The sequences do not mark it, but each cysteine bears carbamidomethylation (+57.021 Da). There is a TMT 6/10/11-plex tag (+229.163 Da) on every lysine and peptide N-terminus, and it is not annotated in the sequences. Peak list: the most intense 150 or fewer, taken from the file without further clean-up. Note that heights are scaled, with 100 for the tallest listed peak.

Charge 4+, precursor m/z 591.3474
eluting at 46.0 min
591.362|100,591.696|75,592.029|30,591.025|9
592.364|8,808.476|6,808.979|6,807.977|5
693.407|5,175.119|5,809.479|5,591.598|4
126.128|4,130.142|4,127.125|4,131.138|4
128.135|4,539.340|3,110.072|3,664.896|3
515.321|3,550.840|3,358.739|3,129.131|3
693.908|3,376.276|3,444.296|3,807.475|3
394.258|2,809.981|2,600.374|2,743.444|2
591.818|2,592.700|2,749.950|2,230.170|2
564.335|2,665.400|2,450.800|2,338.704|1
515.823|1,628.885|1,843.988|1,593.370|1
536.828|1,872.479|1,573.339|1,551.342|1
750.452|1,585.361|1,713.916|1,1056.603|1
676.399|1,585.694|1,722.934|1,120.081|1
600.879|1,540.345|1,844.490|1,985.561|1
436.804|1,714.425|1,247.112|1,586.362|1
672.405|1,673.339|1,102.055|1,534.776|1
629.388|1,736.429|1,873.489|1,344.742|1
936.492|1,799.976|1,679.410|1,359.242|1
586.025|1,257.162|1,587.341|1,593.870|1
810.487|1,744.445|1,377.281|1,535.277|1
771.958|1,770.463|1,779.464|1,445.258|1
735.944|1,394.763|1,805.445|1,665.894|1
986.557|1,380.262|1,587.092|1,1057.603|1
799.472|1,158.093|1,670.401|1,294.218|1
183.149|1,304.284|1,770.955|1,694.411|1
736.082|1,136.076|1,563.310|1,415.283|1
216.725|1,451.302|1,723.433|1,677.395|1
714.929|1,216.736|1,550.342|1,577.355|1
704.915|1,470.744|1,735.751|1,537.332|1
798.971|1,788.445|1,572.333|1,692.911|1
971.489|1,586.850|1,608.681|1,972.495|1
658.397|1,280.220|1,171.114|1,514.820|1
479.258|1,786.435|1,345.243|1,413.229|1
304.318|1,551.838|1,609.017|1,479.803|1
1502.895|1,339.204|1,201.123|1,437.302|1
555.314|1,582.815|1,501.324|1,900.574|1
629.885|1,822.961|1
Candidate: KELENLATSLEHYK (99%)
Modifications: only the fixed ones; Molecular formula: C98[13C]12H179N22[15N]3O31; Precursor mass error: +3.9 ppm; Backbone bonds with an ion: 11 of 13; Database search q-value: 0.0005; Protein match: KIF-binding protein (Kifbp, Q4G074); Protein positions: 560-573; Order taken from the database: L6-A7, S9-L10
Peak identities: 102.055 immonium E, 110.072 immonium H, 126.128 reporter, 127.125 reporter, 128.135 reporter, 129.131 reporter, 130.142 reporter, 131.138 reporter, 136.076 immonium Y, 230.170 cleaved tag, 294.218 b1^2, 338.704 y3^2, 339.204 y3^2 13C, 358.739 b2^2, 359.242 b2^2 13C, 376.276 y1, 377.281 y1 13C, 415.283 b3^2, 479.803 b4^2, 536.828 b5^2, 537.332 b5^2 13C, 539.340 y2, 540.345 y2 13C, 587.092 precursor-NH3^4, 587.341 precursor-NH3^4 13C, 608.681 b12^3, 609.017 b12^3 13C, 628.885 b7^2, 629.388 b7^2 13C, 629.885 b7^2 13C2, 670.401 b8-H2O^2, 676.399 y3, 679.410 b8^2, 713.916 b9-H2O^2, 770.463 b10-H2O^2, 770.955 b10-NH3^2, 779.464 b10^2, 805.445 y4, 843.988 b11^2, 844.490 b11^2 13C
Further peaks fit a co-eluting peptide: KEALEAVEGLVR, charge 3, m/z 591.36; its peaks: 175.119 y1, 444.296 y4, 573.339 y5, 672.405 y6, 743.444 y7, 872.479 y8, 1056.603 y10

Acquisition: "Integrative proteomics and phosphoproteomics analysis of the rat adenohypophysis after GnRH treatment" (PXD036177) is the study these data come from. The material is from Rattus norvegicus. Protein cleavage by trypsin. Precursors were fragmented using HCD; instrument: Q Exactive HF.